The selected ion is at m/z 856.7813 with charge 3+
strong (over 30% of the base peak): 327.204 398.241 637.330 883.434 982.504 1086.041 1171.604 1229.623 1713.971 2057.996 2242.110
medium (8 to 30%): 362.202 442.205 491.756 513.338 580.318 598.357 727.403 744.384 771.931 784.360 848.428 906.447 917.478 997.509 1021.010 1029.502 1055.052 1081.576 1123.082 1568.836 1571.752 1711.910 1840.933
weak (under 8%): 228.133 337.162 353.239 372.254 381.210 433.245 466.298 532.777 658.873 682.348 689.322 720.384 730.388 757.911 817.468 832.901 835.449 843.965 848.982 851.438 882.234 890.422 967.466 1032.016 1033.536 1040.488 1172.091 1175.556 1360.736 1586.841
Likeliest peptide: INVALSESTSKLDEVVVM[+15.9949]GFASQK, probability 0.99
PTMs: oxidation on M18
Monoisotopic mass: 2567.3153 Da
Mass error: +2.6 ppm
Explained intensity: 62%
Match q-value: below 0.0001
Protein: SusC-like TonB-dependent receptor (Fjoh_4814, A5FAF5)
Precursor neutral mass: 2567.322 Da
Peak assignments: 228.133 (b2) | 327.204 (b3) | 362.202 (y3) | 381.210 (b4-NH3) | 398.241 (b4) | 433.245 (y4) | 491.756 (y9^2) | 532.777 (y10-NH3^2) | 580.318 (y5) | 598.357 (b6) | 637.330 (y6) | 727.403 (b7) | 744.384 (b14^2) | 784.360 (y7) | 835.449 (precursor-CH4SO^3) | 883.434 (y8) | 982.504 (y9) | 997.509 (y19-CH4SO^2) | 1021.010 (y19-NH3^2) | 1029.502 (y19^2) | 1081.576 (y10) | 1086.041 (y20^2) | 1568.836 (b15-H2O) | 1586.841 (b15) | 2057.996 (y19) | 2242.110 (y21)

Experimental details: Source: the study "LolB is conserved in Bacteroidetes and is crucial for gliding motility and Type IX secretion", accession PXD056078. The sample under study is from Flavobacterium johnsoniae. Digested with trypsin. Recorded on timsTOF Pro.